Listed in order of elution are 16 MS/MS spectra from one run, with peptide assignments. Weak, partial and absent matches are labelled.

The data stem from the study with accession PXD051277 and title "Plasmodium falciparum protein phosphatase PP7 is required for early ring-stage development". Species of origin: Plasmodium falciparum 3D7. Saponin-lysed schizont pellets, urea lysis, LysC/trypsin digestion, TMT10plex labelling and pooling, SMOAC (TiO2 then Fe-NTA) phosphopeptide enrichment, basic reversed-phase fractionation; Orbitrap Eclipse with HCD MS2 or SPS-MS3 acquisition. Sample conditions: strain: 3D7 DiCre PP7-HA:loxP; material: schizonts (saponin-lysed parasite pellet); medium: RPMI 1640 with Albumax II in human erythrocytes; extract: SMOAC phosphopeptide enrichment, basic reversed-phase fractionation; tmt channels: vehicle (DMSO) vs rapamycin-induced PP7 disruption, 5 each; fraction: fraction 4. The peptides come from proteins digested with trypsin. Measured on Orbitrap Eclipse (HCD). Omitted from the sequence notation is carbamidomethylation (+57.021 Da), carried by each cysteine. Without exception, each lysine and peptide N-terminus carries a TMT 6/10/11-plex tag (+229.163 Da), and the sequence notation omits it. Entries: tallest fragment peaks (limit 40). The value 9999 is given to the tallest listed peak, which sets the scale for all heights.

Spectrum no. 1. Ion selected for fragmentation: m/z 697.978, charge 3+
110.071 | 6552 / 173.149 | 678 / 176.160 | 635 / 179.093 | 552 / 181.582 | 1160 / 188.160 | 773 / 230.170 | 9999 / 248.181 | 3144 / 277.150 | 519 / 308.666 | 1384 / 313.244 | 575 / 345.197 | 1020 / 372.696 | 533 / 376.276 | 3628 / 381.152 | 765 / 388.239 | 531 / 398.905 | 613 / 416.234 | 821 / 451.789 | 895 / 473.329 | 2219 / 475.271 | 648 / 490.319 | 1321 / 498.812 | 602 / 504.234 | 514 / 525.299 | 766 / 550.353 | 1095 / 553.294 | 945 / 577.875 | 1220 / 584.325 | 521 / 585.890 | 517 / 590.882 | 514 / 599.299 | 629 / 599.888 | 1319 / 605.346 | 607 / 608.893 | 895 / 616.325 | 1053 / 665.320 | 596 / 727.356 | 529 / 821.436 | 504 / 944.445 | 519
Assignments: 376.276 is y1 +K; 605.346 is y3 +ND; 616.325 is b3 +RDD; 308.666 is b3 2+; 372.696 is b4 2+ +Q; 821.436 is y5-H3PO4; 599.299 is b3-NH3; 727.356 is b4-NH3; 110.071 is immonium H; 230.170 is tag ion
Possible sequences: {"RDDQMCHS[Phospho]FNDK with an M+1 precursor": "70%"}

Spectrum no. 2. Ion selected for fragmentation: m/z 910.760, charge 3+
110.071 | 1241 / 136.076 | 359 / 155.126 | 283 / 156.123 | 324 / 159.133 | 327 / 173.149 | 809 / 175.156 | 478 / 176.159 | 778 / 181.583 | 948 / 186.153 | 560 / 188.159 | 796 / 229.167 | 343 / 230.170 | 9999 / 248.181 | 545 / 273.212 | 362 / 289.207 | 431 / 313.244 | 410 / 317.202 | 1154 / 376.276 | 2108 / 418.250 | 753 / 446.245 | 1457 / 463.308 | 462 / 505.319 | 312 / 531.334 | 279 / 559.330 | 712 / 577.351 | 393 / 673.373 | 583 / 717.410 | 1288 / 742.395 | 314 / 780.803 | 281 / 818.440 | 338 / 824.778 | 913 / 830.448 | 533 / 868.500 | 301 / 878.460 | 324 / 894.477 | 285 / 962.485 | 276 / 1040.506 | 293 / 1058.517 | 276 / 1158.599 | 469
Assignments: 376.276 is y1 +K; 463.308 is y2 +S; 577.351 is y3 +N; 317.202 is b1 +S; 446.245 is b2 +E; 559.330 is b3 +L; 673.373 is b4 +N; 717.410 is y5-CH4SO; 742.395 is b5-H3PO4; 289.207 is a1; 418.250 is a2; 531.334 is a3; 230.170 is tag ion
Possible sequences: {"SELNS[Phospho]NNS[Phospho]IKEN[Deamidated]GM[Oxidation]NSK": "70%", "SELNS[Phospho]NN[Deamidated]S[Phospho]IKENGM[Oxidation]NSK": "10%", "SELNS[Phospho]N[Deamidated]NS[Phospho]IKENGM[Oxidation]NSK": "10%"}

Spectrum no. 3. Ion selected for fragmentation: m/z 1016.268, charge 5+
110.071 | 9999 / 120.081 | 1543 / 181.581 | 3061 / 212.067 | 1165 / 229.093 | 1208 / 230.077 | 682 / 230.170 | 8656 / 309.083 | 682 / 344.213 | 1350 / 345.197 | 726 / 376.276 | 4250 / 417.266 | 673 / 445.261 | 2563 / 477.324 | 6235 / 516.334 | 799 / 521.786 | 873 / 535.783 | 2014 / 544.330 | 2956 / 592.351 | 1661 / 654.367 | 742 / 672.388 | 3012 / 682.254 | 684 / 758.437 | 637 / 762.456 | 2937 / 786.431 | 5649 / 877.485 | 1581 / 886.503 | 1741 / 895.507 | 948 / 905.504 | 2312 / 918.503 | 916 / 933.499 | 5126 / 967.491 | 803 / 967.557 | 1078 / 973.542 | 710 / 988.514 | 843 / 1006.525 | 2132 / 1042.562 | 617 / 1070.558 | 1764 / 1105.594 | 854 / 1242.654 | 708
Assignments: 376.276 is y1 +K; 477.324 is y2 +T; 592.351 is y3 +D; 762.456 is y5 +GL; 877.485 is y6 +D; 1006.525 is y7 +E; 1105.594 is y8 +V; 1242.654 is y9 +H; 344.213 is b1 +N; 445.261 is b2 +T; 544.330 is b3 +V; 672.388 is b4 +Q; 786.431 is b5 +N; 933.499 is b6 +F; 1070.558 is b7 +H; 535.783 is b7 2+; 988.514 is y7-H2O; 417.266 is a2; 516.334 is a3; 758.437 is a5; 905.504 is a6; 1042.562 is a7; 229.093 is int(NN); 230.077 is int(ND); 110.071 is immonium H; 120.081 is immonium F; 230.170 is tag ion
Possible sequences: {"NTVQNFHINNNNDNNNDN[Deamidated]NNTQQLQHNNNSDHVEDGLDTK with an M+1 precursor": "5%", "NTVQNFHINNNNDN[Deamidated]NNDNNNTQQLQHNNNSDHVEDGLDTK with an M+1 precursor": "5%", "NTVQNFHINNNNDNNN[Deamidated]DNNNTQQLQHNNNSDHVEDGLDTK with an M+1 precursor": "5%", "NTVQNFHINNNN[Deamidated]DNNNDNNNTQQLQHNNNSDHVEDGLDTK with an M+1 precursor": "5%"}

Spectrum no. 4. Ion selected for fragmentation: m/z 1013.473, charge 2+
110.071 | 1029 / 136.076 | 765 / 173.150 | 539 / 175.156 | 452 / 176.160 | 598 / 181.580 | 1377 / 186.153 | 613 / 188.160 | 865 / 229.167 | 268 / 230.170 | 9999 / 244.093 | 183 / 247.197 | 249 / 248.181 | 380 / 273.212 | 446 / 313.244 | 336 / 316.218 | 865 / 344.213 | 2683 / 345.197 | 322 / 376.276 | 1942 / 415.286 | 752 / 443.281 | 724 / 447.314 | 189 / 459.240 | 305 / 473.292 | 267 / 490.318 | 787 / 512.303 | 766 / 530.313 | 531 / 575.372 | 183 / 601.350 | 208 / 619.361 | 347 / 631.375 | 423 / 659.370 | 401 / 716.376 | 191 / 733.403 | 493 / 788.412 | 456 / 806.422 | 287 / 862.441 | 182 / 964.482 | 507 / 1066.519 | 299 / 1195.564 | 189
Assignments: 376.276 is y1 +K; 490.318 is y2 +N; 619.361 is y3 +E; 733.403 is y4 +N; 862.441 is y5 +E; 344.213 is b1 +N; 443.281 is b2 +V; 530.313 is b3 +S; 806.422 is b5 +FE; 473.292 is y2-NH3; 601.350 is y3-H2O; 716.376 is y4-NH3; 512.303 is b3-H2O; 659.370 is b4-H2O; 788.412 is b5-H2O; 316.218 is a1; 415.286 is a2; 136.076 is immonium Y; 230.170 is tag ion
Possible sequences: {"NVSFEY[Phospho]NENENK with an M+1 precursor": "75%", "NVS[Phospho]FEYNENENK with an M+1 precursor": "25%"}

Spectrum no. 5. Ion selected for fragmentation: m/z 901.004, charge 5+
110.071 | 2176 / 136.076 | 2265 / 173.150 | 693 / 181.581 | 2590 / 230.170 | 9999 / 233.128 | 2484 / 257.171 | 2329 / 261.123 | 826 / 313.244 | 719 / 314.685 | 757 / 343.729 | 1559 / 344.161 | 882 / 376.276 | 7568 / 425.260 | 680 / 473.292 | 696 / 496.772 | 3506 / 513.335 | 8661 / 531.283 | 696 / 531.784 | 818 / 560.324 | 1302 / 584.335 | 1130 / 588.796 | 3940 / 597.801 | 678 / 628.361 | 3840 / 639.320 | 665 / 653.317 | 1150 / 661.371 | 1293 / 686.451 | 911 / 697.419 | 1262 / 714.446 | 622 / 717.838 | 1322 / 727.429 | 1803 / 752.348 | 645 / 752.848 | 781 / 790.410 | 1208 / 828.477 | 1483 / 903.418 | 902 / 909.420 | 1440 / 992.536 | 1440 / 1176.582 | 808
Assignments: 376.276 is y1 +K; 513.335 is y2 +H; 257.171 is y2 2+; 628.361 is y3 +D; 314.685 is y3 2+; 727.429 is y4 +V; 828.477 is y5 +T; 714.446 is b4; 992.536 is b6 +YD; 496.772 is b6 2+; 584.335 is b3-NH3; 697.419 is b4-NH3; 531.283 is b7-H3PO4 2+; 1176.582 is b8-H3PO4; 588.796 is b8-H3PO4 2+; 653.317 is b9-H3PO4 2+; 717.838 is b10-H3PO4 2+; 686.451 is a4; 233.128 is int(PY-CO); 261.123 is int(PY); 473.292 is int(KD); 110.071 is immonium H; 136.076 is immonium Y; 230.170 is tag ion; 531.784 is b7-H3PO4 2+ isotope
Possible sequences: {"RTNIYDS[Phospho]DEESESSEETS[Phospho]KDPYSSGPYTVDHK with an M+1 precursor": "20%", "RTNIYDS[Phospho]DEESESS[Phospho]EETSKDPYSSGPYTVDHK with an M+1 precursor": "20%", "RTNIYDS[Phospho]DEESES[Phospho]SEETSKDPYSSGPYTVDHK with an M+1 precursor": "20%", "RTNIYDS[Phospho]DEESESSEET[Phospho]SKDPYSSGPYTVDHK with an M+1 precursor": "15%"}

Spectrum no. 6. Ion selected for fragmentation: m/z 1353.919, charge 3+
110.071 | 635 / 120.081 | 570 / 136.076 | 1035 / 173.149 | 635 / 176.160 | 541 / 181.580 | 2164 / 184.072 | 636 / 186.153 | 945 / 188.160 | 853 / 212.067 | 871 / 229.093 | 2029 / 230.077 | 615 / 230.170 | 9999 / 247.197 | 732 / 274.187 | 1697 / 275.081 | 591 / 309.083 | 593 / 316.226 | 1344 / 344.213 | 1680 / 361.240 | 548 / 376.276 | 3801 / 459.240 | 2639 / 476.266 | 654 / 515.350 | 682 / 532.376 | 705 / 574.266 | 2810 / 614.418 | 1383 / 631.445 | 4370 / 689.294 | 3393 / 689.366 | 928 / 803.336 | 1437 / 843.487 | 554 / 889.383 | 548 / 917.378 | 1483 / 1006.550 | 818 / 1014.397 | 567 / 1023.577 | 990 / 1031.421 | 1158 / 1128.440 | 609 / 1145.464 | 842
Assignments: 376.276 is y1 +K; 532.376 is y2 +R; 631.445 is y3 +V; 316.226 is y3 2+; 1023.577 is y6 +YND; 344.213 is b1 +N; 459.240 is b2 +D; 574.266 is b3 +D; 689.294 is b4 +D; 803.336 is b5 +N; 917.378 is b6 +N; 1031.421 is b7 +N; 1145.464 is b8 +N; 515.350 is y2-NH3; 614.418 is y3-NH3; 843.487 is y5-NH3; 1006.550 is y6-NH3; 1014.397 is b7-NH3; 1128.440 is b8-NH3; 889.383 is a6; 229.093 is int(NN); 230.077 is int(DN); 275.081 is int(CN); 120.081 is immonium F; 136.076 is immonium Y; 230.170 is tag ion
Possible sequences: {"NDDDNNNNS[Phospho]DNNFCNNNIYNNNIYNDVRK with an M+1 precursor": "65%", "NDDDNNNNSDNNFCNNNIY[Phospho]NNNIYNDVRK with an M+1 precursor": "20%"}

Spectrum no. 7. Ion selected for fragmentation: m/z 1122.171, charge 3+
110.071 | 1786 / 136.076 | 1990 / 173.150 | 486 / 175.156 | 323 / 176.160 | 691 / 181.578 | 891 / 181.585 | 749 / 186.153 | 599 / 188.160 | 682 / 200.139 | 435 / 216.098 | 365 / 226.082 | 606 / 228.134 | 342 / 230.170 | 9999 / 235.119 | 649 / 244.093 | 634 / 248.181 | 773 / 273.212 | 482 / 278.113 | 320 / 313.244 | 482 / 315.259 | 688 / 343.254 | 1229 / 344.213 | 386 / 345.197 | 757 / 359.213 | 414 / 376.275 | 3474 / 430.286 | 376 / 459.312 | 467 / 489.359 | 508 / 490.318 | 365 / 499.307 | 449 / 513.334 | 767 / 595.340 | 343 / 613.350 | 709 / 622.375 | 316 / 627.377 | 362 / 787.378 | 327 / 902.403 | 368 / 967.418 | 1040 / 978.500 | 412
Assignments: 376.275 is y1 +K; 513.334 is y2 +H; 627.377 is y3 +N; 978.500 is y6 +GMY; 343.254 is b1 +I; 430.286 is b2 +S; 499.307 is b3-H3PO4; 613.350 is b4-H3PO4; 315.259 is a1; 110.071 is immonium H; 136.076 is immonium Y; 230.170 is tag ion
Possible sequences: {"ISS[Phospho]NINEENIYNEYYDDGMYNHK with an M+1 precursor": "75%", "ISSNINEENIYNEYY[Phospho]DDGMYNHK with an M+1 precursor": "5%"}

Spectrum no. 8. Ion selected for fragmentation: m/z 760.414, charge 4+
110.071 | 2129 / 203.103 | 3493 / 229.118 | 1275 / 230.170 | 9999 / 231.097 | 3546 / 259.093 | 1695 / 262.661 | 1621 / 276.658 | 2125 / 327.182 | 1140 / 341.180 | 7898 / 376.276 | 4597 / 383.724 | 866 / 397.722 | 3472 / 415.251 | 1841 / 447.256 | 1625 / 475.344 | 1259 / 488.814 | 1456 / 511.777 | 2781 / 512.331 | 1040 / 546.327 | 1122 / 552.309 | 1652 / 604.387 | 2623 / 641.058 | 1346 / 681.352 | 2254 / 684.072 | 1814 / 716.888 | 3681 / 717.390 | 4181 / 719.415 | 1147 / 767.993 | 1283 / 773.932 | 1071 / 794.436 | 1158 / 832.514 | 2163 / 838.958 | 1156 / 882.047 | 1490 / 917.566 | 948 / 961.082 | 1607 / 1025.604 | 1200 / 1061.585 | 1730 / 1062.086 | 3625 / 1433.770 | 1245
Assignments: 376.276 is y1 +K; 488.814 is y4 2+ +KNE; 546.327 is y5 2+ +D; 716.888 is y8 2+ +PED; 415.251 is b2 +GQ; 552.309 is b3 +H; 276.658 is b3 2+; 681.352 is b4 +E; 341.180 is b4 2+; 794.436 is b5 +I; 397.722 is b5 2+; 447.256 is b6 2+ +V; 511.777 is b7 2+ +E; 229.118 is int(VE); 231.097 is int(EE-CO); 259.093 is int(EE); 110.071 is immonium H; 230.170 is tag ion; 717.390 is y8 2+ isotope
Possible sequences: {"GQHEIVEVEEILPEDDKNEK with an M+1 precursor": "99%"}

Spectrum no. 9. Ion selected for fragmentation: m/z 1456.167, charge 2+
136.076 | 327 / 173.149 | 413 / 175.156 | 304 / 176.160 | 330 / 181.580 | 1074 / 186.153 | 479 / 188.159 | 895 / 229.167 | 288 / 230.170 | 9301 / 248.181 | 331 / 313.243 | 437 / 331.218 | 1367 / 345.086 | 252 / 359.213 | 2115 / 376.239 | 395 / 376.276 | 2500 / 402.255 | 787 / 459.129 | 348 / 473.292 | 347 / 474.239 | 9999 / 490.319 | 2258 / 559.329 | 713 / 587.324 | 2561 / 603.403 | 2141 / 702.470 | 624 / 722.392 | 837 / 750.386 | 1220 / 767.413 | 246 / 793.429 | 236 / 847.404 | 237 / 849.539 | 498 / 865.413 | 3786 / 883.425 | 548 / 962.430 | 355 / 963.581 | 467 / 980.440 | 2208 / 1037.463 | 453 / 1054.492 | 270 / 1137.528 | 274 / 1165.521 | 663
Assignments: 376.276 is y1 +K; 490.319 is y2 +N; 603.403 is y3 +L; 702.470 is y4 +V; 849.539 is y5 +F; 963.581 is y6 +N; 359.213 is b1 +E; 474.239 is b2 +D; 587.324 is b3 +L; 750.386 is b4 +Y; 865.413 is b5 +D; 980.440 is b6 +N[Deamidated]; 1037.463 is b7 +G; 1165.521 is b8 +Q; 473.292 is y2-NH3; 847.404 is b5-H2O; 962.430 is b6-H2O; 331.218 is a1; 559.329 is a3; 722.392 is a4; 1137.528 is a8; 136.076 is immonium Y; 230.170 is tag ion
Possible sequences: {"EDLYDN[Deamidated]GQINNS[Phospho]CDNFVLNK": "90%"}

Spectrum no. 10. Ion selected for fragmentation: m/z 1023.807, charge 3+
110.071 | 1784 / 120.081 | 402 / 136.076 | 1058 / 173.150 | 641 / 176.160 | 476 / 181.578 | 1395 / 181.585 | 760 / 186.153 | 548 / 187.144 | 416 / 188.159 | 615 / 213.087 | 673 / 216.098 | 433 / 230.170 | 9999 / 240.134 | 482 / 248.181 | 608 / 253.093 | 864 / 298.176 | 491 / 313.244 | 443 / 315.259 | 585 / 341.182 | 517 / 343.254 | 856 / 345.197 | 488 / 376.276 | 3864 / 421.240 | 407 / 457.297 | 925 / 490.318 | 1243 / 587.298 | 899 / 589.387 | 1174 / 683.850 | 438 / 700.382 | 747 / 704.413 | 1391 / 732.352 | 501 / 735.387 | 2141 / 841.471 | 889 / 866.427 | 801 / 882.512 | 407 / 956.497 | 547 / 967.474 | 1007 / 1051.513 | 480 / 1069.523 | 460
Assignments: 376.276 is y1 +K; 490.318 is y2 +N; 589.387 is y3 +V; 704.413 is y4 +D; 841.471 is y5 +H; 421.240 is y5 2+; 956.497 is y6 +D; 343.254 is b1 +L; 457.297 is b2 +N; 735.387 is b4 +YD; 866.427 is b5 +M; 967.474 is b6 +T; 315.259 is a1; 216.098 is int(TN); 253.093 is int(DH); 110.071 is immonium H; 120.081 is immonium F; 136.076 is immonium Y; 230.170 is tag ion
Possible sequences: {"LNYDMTT[Phospho]ITEETNEFDHDVNK with an M+2 precursor": "45%", "LNYDMTTITEET[Phospho]NEFDHDVNK with an M+2 precursor": "25%", "LNYDMTTIT[Phospho]EETNEFDHDVNK with an M+2 precursor": "25%"}

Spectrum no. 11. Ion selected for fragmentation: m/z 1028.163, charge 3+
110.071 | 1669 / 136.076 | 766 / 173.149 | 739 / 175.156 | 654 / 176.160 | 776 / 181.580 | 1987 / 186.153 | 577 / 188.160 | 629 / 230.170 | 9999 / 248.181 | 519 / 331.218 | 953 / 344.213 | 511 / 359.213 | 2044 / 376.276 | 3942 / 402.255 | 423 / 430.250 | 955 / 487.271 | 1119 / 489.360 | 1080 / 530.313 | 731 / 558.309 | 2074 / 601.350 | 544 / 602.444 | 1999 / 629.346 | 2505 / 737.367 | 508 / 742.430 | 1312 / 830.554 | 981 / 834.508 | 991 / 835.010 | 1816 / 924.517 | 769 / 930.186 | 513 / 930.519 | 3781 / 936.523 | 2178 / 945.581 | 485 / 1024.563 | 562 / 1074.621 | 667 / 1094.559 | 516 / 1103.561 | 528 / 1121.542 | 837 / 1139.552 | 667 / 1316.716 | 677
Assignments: 376.276 is y1 +K; 489.360 is y2 +L; 602.444 is y3 +I; 830.554 is y5 +ID; 945.581 is y6 +D; 1074.621 is y7 +E; 834.508 is y10 2+ +HVK; 359.213 is b1 +E; 430.250 is b2 +A; 487.271 is b3 +G; 558.309 is b4 +A; 629.346 is b5 +A; 742.430 is b6 +L; 331.218 is a1; 402.255 is a2; 530.313 is a4; 601.350 is a5; 110.071 is immonium H; 230.170 is tag ion; 835.010 is y10 2+ isotope
Possible sequences: {"EAGAALS[Phospho]S[Phospho]GS[Phospho]DHVKEDIDILK": "95%"}

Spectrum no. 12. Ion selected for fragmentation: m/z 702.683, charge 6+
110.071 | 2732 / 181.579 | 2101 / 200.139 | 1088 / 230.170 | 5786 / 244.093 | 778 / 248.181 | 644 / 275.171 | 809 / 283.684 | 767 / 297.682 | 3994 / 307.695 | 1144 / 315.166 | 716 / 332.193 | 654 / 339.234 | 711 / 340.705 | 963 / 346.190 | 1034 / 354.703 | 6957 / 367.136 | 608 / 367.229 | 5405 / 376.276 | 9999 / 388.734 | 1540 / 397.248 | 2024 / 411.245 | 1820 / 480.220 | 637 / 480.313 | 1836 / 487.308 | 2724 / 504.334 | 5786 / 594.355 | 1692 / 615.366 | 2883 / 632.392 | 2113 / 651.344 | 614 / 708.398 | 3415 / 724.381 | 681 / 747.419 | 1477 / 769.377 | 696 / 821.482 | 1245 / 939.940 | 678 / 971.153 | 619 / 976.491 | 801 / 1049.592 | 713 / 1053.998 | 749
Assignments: 376.276 is y1 +K; 504.334 is y2 +Q; 632.392 is y3 +Q; 747.419 is y4 +D; 367.229 is b1 +H; 480.313 is b2 +I; 594.355 is b3 +N; 297.682 is b3 2+; 708.398 is b4 +N; 354.703 is b4 2+; 821.482 is b5 +I; 411.245 is b5 2+; 1049.592 is b7 +ID; 651.344 is b9 2+ +N[Deamidated]H; 487.308 is y2-NH3; 615.366 is y3-NH3; 346.190 is b4-NH3 2+; 339.234 is a1; 244.093 is int(DQ); 367.136 is int(NDH); 480.220 is int(N[Deamidated]HIN); 110.071 is immonium H; 230.170 is tag ion
Possible sequences: {"HINNIIDN[Deamidated]HINDHS[Phospho]KEETLDDISQEDQQK": "40%", "HINNIIDNHINDHS[Phospho]KEETLDDISQEDQQK with an M+1 precursor": "15%", "HINNIIDNHINDHSKEETLDDIS[Phospho]QEDQQK with an M+1 precursor": "15%", "HINNIIDNHINDHSKEET[Phospho]LDDISQEDQQK with an M+1 precursor": "10%"}

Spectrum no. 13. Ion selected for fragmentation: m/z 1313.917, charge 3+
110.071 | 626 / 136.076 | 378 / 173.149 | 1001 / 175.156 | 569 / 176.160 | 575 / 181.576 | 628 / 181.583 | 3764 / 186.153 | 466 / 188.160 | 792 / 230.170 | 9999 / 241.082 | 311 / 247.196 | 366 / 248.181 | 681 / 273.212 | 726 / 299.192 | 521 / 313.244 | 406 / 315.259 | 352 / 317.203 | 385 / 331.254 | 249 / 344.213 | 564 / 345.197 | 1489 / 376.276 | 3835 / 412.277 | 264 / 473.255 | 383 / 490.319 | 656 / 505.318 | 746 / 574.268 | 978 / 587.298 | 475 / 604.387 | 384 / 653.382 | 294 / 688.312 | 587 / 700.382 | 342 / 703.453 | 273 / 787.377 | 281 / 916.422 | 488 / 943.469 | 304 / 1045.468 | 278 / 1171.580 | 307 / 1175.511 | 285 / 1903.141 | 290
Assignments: 376.276 is y1 +K; 505.318 is y2 +E; 344.213 is b1 +N; 473.255 is b2 +E; 587.298 is b3 +N; 700.382 is b4 +I; 943.469 is b6 +EN; 1171.580 is b8 +ID; 136.076 is immonium Y; 230.170 is tag ion
Possible sequences: {"NENIENIDVAYM[Oxidation]QDIYEMERS[Phospho]YQMEEK with an M+1 precursor": "20%", "NENIENIDVAY[Phospho]MQDIYEMERSYQM[Oxidation]EEK with an M+1 precursor": "15%", "NENIENIDVAY[Phospho]M[Oxidation]Q[Deamidated]DIYEMERSYQMEEK": "15%", "NENIENIDVAY[Phospho]M[Oxidation]QDIYEMERSYQ[Deamidated]MEEK": "15%"}

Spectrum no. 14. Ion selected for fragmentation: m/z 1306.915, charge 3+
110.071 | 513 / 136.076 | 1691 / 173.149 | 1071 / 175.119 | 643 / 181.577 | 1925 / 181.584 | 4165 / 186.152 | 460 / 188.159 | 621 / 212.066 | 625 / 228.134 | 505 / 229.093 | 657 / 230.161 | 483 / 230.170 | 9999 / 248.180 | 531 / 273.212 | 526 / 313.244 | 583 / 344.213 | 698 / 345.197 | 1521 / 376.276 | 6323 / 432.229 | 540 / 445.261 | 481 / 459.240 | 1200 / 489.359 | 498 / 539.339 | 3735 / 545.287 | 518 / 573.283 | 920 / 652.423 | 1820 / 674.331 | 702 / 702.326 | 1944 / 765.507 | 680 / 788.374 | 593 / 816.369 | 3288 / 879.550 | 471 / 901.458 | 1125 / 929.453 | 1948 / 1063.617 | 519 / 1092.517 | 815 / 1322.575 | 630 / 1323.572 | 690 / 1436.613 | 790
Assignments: 376.276 is y1 +K; 539.339 is y2 +Y; 652.423 is y3 +L; 765.507 is y4 +L; 879.550 is y5 +N; 345.197 is b1 +D; 459.240 is b2 +N; 573.283 is b3 +N; 702.326 is b4 +E; 816.369 is b5 +N; 929.453 is b6 +L; 1092.517 is b7 +Y; 1322.575 is b9 +DD; 1436.613 is b10 +N; 545.287 is a3; 674.331 is a4; 788.374 is a5; 901.458 is a6; 228.134 is int(NL); 229.093 is int(NN); 136.076 is immonium Y; 230.170 is tag ion; 1323.572 is b9 isotope
Possible sequences: {"DNNENLYDDNIINNDNNDS[Phospho]EIS[Phospho]NNLLYK with an M+1 precursor": "80%", "DNNENLYDDNIINNDNNDS[Phospho]EIS[Phospho]N[Deamidated]NLLYK": "5%"}

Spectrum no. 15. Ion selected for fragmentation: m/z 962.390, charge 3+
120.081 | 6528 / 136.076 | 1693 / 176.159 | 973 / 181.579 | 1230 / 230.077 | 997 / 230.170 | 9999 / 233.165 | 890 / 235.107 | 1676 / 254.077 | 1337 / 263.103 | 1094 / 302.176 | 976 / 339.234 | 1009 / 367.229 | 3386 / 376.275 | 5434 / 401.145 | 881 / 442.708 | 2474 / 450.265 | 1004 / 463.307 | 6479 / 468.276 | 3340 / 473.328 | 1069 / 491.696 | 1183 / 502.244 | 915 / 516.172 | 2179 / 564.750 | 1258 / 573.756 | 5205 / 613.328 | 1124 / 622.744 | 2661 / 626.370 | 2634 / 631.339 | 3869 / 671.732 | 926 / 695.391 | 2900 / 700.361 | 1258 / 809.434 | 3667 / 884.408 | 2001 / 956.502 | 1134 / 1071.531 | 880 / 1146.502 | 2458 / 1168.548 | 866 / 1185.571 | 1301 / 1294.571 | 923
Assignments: 376.275 is y1 +K; 463.307 is y2 +S; 626.370 is y3 +Y; 367.229 is b1 +H; 468.276 is b2 +T; 631.339 is b3 +Y; 671.732 is b8 2+; 695.391 is y4-H3PO4; 809.434 is y5-H3PO4; 956.502 is y6-H3PO4; 1071.531 is y7-H3PO4; 1185.571 is y8-H3PO4; 450.265 is b2-H2O; 613.328 is b3-H2O; 700.361 is b4-H3PO4; 491.696 is b6-H3PO4 2+; 622.744 is b8-H3PO4 2+; 339.234 is a1; 230.077 is int(ND); 235.107 is int(DF-CO); 263.103 is int(DF); 120.081 is immonium F; 136.076 is immonium Y; 230.170 is tag ion
Possible sequences: {"HTYS[Phospho]S[Phospho]DFDFINDFNS[Phospho]YSK": "95%"}

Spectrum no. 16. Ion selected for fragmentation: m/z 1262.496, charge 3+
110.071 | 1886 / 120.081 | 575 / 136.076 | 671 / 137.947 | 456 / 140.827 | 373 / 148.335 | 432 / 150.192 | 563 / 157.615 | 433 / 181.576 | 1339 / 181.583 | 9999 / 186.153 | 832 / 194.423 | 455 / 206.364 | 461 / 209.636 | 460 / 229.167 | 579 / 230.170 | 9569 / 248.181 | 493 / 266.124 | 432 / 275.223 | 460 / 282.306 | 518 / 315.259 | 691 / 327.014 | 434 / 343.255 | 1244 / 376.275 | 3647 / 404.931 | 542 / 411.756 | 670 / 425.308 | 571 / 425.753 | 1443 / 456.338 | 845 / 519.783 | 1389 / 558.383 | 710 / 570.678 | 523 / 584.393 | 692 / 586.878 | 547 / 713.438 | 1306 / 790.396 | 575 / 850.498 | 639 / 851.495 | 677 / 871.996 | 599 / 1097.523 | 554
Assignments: 376.275 is y1 +K; 343.255 is b1 +I; 456.338 is b2 +I; 584.393 is b3 +Q; 713.438 is b4 +E; 850.498 is b5 +H; 425.753 is b5 2+; 519.783 is b7 2+ +MG; 315.259 is a1; 110.071 is immonium H; 120.081 is immonium F; 136.076 is immonium Y; 230.170 is tag ion; 851.495 is b5 isotope
Possible sequences: {"IIQEHMGVYAS[Phospho]DFDEGEESES[Phospho]DFS[Phospho]GT[Phospho]K": "10%", "IIQEHMGVYAS[Phospho]DFDEGEES[Phospho]ES[Phospho]DFS[Phospho]GTK": "10%", "IIQEHMGVYAS[Phospho]DFDEGEES[Phospho]ES[Phospho]DFSGT[Phospho]K": "10%", "IIQEHMGVYAS[Phospho]DFDEGEES[Phospho]ESDFS[Phospho]GT[Phospho]K": "10%"}